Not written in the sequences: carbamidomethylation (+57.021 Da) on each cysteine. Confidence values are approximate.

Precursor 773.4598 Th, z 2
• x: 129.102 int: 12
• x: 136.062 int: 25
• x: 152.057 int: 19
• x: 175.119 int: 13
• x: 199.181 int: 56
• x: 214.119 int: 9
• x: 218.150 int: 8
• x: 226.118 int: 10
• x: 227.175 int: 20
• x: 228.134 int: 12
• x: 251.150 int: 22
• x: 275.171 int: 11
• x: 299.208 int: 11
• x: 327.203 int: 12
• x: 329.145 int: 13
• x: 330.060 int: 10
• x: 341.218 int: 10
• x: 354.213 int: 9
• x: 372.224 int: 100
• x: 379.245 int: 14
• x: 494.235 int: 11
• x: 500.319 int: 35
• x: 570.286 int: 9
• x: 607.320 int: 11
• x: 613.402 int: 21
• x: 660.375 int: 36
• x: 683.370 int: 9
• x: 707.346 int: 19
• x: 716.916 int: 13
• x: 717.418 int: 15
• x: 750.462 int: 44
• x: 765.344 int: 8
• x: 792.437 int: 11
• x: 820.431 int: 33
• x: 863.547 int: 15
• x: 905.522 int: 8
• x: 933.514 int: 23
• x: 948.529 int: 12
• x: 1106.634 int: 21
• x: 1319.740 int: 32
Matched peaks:
* 129.102 = y1-H2O
* 199.181 = a2
* 214.119 = int(GGV)
* 218.150 = y2
* 226.118 = int(PGA)
* 227.175 = b2
* 228.134 = int(LGG)
* 251.150 = int(IH)
* 275.171 = y3
* 327.203 = int(LGGV)
* 329.145 = int(GGVD)
* 341.218 = b4
* 354.213 = y4-H2O
* 372.224 = y4
* 379.245 = int(HIK)
* 494.235 = int(DQIH)
* 500.319 = y5
* 613.402 = y6
* 660.375 = y13^2
* 683.370 = b7
* 716.916 = y14^2
* 717.418 = y14^2 isotope
* 750.462 = y7
* 863.547 = y8
* 905.522 = a9
* 933.514 = b9
* 1106.634 = y10
* 1319.740 = y13
Leading candidate: ILGGVDQIHIKPGAK
ID confidence: very strong, 99%
Modifications: none
Theoretical neutral mass: 1544.9039 Da
Precursor mass error: +0.8 ppm
Bond coverage: 11 of 14

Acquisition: Material from Homo sapiens was analysed. Sample details: clinical group: histologically normal; time: adult; material: CD4+ T cells; extract: basic reversed-phase peptide fractionation; method: basic reversed-phase fractionation, LTQ Orbitrap Elite; fraction: 13. Fragment ions were generated by HCD.